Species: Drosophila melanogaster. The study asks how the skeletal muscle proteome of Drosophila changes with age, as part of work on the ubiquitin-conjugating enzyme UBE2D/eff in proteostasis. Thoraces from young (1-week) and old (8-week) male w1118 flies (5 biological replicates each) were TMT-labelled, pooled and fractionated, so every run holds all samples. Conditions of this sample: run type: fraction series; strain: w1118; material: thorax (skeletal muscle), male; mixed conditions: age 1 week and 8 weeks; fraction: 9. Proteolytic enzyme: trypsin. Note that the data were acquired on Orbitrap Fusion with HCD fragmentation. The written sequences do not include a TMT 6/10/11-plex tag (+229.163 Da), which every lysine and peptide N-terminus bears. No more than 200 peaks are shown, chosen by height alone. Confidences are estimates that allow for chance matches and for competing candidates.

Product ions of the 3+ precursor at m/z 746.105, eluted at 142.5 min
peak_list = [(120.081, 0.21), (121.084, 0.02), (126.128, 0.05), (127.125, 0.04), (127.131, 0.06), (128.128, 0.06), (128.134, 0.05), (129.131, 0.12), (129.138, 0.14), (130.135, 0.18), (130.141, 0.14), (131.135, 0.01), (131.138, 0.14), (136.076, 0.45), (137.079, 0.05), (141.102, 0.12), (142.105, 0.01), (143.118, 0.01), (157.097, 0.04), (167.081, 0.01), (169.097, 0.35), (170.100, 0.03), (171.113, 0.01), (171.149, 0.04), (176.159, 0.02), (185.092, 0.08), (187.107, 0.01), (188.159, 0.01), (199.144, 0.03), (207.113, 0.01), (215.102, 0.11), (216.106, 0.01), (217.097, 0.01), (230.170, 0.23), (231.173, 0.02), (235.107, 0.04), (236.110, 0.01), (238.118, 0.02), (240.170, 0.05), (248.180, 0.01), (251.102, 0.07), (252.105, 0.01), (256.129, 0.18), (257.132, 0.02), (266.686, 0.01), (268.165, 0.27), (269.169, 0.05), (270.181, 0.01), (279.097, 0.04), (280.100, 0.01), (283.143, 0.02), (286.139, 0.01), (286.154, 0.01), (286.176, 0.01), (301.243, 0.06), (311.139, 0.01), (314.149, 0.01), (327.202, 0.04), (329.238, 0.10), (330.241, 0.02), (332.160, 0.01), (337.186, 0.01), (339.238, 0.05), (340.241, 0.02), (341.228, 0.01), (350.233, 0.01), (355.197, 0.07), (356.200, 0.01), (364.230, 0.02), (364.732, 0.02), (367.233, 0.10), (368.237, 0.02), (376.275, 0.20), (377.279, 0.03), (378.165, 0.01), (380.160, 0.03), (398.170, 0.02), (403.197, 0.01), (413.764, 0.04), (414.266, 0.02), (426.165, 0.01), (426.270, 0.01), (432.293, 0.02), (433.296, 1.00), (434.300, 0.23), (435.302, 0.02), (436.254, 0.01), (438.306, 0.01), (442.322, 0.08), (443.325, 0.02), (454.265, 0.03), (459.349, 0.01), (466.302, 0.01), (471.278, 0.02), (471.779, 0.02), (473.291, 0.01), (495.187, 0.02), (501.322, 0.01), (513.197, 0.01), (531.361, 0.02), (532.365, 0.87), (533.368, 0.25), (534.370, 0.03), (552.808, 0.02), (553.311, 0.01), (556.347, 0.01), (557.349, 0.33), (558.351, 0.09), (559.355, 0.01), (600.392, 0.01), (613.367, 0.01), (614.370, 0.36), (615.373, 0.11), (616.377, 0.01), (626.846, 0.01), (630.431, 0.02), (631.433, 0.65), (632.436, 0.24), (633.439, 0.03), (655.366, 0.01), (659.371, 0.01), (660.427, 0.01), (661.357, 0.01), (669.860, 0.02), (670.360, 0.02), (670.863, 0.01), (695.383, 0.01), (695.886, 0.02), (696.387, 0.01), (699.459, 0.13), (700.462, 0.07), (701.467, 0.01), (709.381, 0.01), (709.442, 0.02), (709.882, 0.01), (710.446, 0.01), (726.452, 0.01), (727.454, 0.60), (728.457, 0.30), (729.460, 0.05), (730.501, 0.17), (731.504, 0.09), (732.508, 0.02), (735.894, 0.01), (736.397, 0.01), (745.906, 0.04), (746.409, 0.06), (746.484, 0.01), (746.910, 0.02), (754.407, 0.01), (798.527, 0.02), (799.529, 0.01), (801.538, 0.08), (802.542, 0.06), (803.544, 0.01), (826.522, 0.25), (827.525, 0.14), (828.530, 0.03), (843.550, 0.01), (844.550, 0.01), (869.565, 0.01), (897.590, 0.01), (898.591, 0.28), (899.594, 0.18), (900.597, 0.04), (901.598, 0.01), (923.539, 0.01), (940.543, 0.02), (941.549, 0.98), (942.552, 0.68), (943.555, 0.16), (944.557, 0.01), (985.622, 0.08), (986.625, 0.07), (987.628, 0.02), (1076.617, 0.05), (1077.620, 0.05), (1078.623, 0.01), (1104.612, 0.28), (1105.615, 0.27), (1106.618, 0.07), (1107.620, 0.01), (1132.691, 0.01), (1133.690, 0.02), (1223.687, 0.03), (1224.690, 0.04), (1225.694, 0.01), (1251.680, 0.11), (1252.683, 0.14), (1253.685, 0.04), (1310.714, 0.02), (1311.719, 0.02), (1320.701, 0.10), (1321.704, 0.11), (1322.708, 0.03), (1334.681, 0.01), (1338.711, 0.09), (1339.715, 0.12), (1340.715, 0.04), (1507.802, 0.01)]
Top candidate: VLDGIVDYFSPAVVVGK
Posterior probability: 0.99
Alternative assignments: none
PTMs: only the fixed ones; Molecular formula: C100[13C]8H172N20[15N]2O28; Bond coverage: 16 of 16; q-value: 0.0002; Source protein: Vacuolar protein sorting-associated protein 41 homolog (lt, Q7PL76); Residues: 712-728; Taxon: Drosophila melanogaster
Fragment ions:
120.081	imm. F
121.084	imm. F 13C
126.128	tag reporter
127.125	tag reporter
127.131	tag reporter
128.128	tag reporter
128.134	tag reporter
129.131	tag reporter
129.138	tag reporter
130.135	tag reporter
130.141	tag reporter
131.135	tag reporter
131.138	tag reporter
136.076	imm. Y
137.079	imm. Y 13C
141.102	internal PA-CO
142.105	internal PA-CO 13C
143.118	internal GI-CO
157.097	internal VG
167.081	internal SP-H2O
169.097	internal PA
170.100	internal PA 13C
171.113	internal GI
171.149	internal VV-CO
185.092	internal SP
187.107	internal VD-CO
199.144	internal VV
207.113	internal FS-CO
215.102	internal VD
216.106	internal VD 13C
217.097	internal FS-H2O
230.170	tag ion
231.173	tag ion 13C
235.107	internal FS
236.110	internal FS 13C
238.118	internal SPA-H2O
251.102	internal DY-CO
252.105	internal DY-CO 13C
256.129	internal SPA
257.132	internal SPA 13C
266.686	y3^2
268.165	internal PAV
269.169	internal PAV 13C
270.181	internal GIV
279.097	internal DY
280.100	internal DY 13C
283.143	internal YF-CO
286.139	internal LDG
301.243	a1
311.139	internal YF
314.149	internal FSP-H2O
329.238	b1
330.241	b1 13C
332.160	internal FSP
355.197	internal SPAV
356.200	internal SPAV 13C
367.233	internal PAVV
368.237	internal PAVV 13C
376.275	y1
377.279	y1 13C
378.165	internal VDY
380.160	internal YFS-H2O
398.170	internal YFS
403.197	internal FSPA
426.165	internal DYF
433.296	y2
434.300	y2 13C
435.302	y2 13C2
442.322	b2
443.325	b2 13C
466.302	internal PAVVV
513.197	internal DYFS
532.365	y3
533.368	y3 13C
534.370	y3 13C2
557.349	b3
558.351	b3 13C
559.355	b3 13C2
614.370	b4
615.373	b4 13C
616.377	b4 13C2
631.433	y4
632.436	y4 13C
633.439	y4 13C2
699.459	a5
700.462	a5 13C
701.467	a5 13C2
709.442	b5-H2O
710.446	b5-H2O 13C
727.454	b5
728.457	b5 13C
729.460	b5 13C2
730.501	y5
731.504	y5 13C
732.508	y5 13C2
798.527	a6
799.529	a6 13C
801.538	y6
802.542	y6 13C
803.544	y6 13C2
826.522	b6
827.525	b6 13C
828.530	b6 13C2
898.591	y7
899.594	y7 13C
900.597	y7 13C2
901.598	y7 13C3
923.539	b7-H2O
941.549	b7
942.552	b7 13C
943.555	b7 13C2
944.557	b7 13C3
985.622	y8
986.625	y8 13C
987.628	y8 13C2
1076.617	a8
1077.620	a8 13C
1078.623	a8 13C2
1104.612	b8
1105.615	b8 13C
1106.618	b8 13C2
1107.620	b8 13C3
1132.691	y9
1223.687	a9
1224.690	a9 13C
1225.694	a9 13C2
1251.680	b9
1252.683	b9 13C
1253.685	b9 13C2
1310.714	a10
1311.719	a10 13C
1320.701	b10-H2O
1321.704	b10-H2O 13C
1322.708	b10-H2O 13C2
1338.711	b10
1339.715	b10 13C
1340.715	b10 13C2